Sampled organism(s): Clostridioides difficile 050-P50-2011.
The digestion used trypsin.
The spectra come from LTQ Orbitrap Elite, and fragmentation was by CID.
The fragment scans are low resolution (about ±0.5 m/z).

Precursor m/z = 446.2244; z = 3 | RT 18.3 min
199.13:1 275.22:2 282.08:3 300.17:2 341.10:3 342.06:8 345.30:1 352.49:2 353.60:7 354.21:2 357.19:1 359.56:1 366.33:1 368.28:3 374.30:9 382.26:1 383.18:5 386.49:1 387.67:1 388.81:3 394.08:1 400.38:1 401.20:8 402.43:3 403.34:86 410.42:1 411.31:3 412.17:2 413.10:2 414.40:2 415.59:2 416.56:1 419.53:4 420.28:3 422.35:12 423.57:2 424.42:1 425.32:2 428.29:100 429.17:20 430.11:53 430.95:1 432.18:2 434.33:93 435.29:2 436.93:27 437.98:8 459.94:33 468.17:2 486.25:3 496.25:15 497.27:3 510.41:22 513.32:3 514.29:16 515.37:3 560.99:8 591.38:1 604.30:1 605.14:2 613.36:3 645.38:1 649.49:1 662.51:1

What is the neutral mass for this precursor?
1335.651 Da, found by subtracting 1.00728 from the m/z and multiplying the difference by 3.

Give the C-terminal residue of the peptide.
The residue is lysine (K).

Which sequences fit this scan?
ESTTIVDGSGDKK (prob. 99%)

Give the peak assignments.
- 300.17: b3-18
- 353.60: y7^2
- 401.20: b4-18
- 403.34: y8^2
- 436.93: b9-18^2
- 459.94: y9^2
- 510.41: y10^2
- 514.29: b5-18
- 515.37: b5-18 M+1
- 560.99: y11^2
- 613.36: b6-18

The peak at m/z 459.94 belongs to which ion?
Ion y9^2 is the peak at m/z 459.94: the last 9 residues (IVDGSGDKK), charge 2+.